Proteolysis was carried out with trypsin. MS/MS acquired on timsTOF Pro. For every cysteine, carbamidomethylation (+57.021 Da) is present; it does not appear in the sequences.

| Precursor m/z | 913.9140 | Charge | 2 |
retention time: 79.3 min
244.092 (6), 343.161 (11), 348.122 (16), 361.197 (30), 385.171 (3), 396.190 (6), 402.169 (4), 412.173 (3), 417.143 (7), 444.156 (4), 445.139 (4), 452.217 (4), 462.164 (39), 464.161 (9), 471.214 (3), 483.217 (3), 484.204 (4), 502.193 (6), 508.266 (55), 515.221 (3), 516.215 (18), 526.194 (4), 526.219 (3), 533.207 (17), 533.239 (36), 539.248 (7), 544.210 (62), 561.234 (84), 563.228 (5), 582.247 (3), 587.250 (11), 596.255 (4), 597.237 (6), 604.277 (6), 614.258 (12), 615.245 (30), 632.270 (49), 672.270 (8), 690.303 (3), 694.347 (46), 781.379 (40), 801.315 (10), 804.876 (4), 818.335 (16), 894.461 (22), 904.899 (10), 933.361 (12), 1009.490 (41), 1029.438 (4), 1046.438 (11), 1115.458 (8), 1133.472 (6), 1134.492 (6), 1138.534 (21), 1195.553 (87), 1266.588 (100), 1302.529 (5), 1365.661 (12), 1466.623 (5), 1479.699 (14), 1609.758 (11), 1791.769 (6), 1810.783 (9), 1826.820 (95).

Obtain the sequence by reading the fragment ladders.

The precursor sits at m/z 913.9140 with charge 2+, so the neutral mass is 1825.813 Da.

Beginning at water plus a proton (19.018), read the y ions from the C-terminus:
y2 361.197: +342.179 = a gap consistent with R + W
y3 508.266: +147.069 = F
y4 694.347: +186.081 = W
y5 781.379: +87.032 = S
y6 894.461: +113.082 = L/I
y7 1009.490: +115.029 = D
y8 1138.534: +129.044 = E
y9 1195.553: +57.019 = G
y10 1266.588: +71.035 = A
y11 1365.661: +99.073 = V
y12 1479.699: +114.038 = N
Remaining mass between the last y ion and MH+: 347.12 = residues left unassigned

b ladder as read from the N-terminus, with a proton (1.007) as the base:
b 348.122: +347.115 = residues left unassigned
b 462.164: +114.042 = N
b 561.234: +99.070 = V
b 632.270: +71.036 = A
b 818.335: +186.065 = a gap consistent with W, or A + D, or E + G
b 933.361: +115.026 = D
b 1046.438: +113.077 = L/I
b 1133.472: +87.034 = S
b 1466.623: +333.151 = a gap consistent with F + W
Gap from the last b ion to MH+ - H2O: 342.19 = a gap consistent with R + W

So far the sequence reads [347.115 Da]NVAGEDLSWF[342.179 Da], with masses in place of the unread parts. Read L as L or I.

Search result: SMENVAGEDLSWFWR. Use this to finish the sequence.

The gap of 347.115 is SME, calculated 347.115.
The gap of 342.179 is WR, calculated 342.180.
Whole peptide: calculated 1825.809 Da, measured 1825.813.

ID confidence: 99%
Ion assignments: 244.092 int EN, 343.161 int ENV, 348.122 b3, 361.197 y2, 444.156 b4-H2O, 445.139 b4-NH3, 462.164 b4, 508.266 y3, 533.239 a5, 544.210 b5-NH3, 561.234 b5, 604.277 a6, 614.258 b6-H2O, 615.245 b6-NH3, 632.270 b6, 672.270 b7-NH3, 694.347 y4, 781.379 y5, 801.315 b8-NH3, 804.876 y13(2+), 818.335 b8, 894.461 y6, 904.899 precursor-H2O(2+), 933.361 b9, 1009.490 y7, 1046.438 b10, 1115.458 b11-H2O, 1133.472 b11, 1138.534 y8, 1195.553 y9, 1266.588 y10, 1302.529 b12-NH3, 1365.661 y11, 1466.623 b13, 1479.699 y12, 1826.820 precursor